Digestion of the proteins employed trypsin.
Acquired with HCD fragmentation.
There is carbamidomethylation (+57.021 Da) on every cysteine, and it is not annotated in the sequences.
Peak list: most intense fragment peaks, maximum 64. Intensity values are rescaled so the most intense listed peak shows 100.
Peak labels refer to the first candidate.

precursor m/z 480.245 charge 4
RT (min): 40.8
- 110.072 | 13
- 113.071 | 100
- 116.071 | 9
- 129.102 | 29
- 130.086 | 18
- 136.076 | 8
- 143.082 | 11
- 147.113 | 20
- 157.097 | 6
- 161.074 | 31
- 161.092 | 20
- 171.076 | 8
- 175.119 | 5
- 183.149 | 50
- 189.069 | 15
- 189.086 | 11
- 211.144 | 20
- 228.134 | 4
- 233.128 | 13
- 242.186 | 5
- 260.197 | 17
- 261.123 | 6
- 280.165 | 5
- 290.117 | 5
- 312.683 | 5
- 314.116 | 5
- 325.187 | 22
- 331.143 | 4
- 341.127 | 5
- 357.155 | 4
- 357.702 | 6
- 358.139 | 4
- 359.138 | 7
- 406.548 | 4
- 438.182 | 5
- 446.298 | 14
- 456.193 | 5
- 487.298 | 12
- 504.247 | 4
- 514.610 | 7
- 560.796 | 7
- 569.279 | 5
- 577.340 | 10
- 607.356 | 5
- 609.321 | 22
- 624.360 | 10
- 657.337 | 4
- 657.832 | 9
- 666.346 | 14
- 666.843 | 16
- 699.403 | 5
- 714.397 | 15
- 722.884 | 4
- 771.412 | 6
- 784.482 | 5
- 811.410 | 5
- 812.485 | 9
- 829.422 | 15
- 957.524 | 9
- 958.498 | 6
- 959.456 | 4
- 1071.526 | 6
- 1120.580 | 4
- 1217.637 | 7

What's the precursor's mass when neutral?
1916.951 Da, obtained as 4 × (m/z − 1.00728).

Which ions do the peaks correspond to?
147.113 → y1
260.197 → y2
446.298 → y4
577.340 → y5
714.397 → y6
357.702 → y6 2+
829.422 → y7
957.524 → y8
1120.580 → y9
560.796 → y9 2+
1217.637 → y10
609.321 → y10 2+
406.548 → y10 3+
666.346 → y11 2+
722.884 → y12 2+
771.412 → y13 2+
514.610 → y13 3+
189.069 → b2
290.117 → b3
129.102 → y1-H2O
130.086 → y1-NH3
242.186 → y2-H2O
280.165 → y5-H2O 2+
811.410 → y7-H2O
657.337 → y11-H2O 2+
657.832 → y11-NH3 2+
359.138 → b4-H2O
456.193 → b5-H2O
569.279 → b6-H2O
1071.526 → b10-H2O
161.074 → a2
161.092 → TS-CO internal
171.076 → TS-H2O internal
183.149 → PI-CO internal
189.086 → TS internal
211.144 → PI internal
228.134 → IN internal
233.128 → PY-CO internal
261.123 → PY internal
325.187 → PIN internal
504.247 → PYKD internal
110.072 → imm(H)
136.076 → imm(Y)
666.843 → y11 2+ 13C

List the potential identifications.
GMTSPINPYKDHMSVLK
How sure: confident

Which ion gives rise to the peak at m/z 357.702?
The ion at m/z 357.702 is y6 2+, corresponding to the last 6 residues (HMSVLK), charge 2+.

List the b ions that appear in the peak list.
b2 and b3.

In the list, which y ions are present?
y1, y2, y4, y5, y6, y7, y8, y9, y10, y11, y12 and y13.

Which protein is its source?
Zinc finger E-box-binding homeobox 2 (ZEB2, O60315), residues 644 to 660.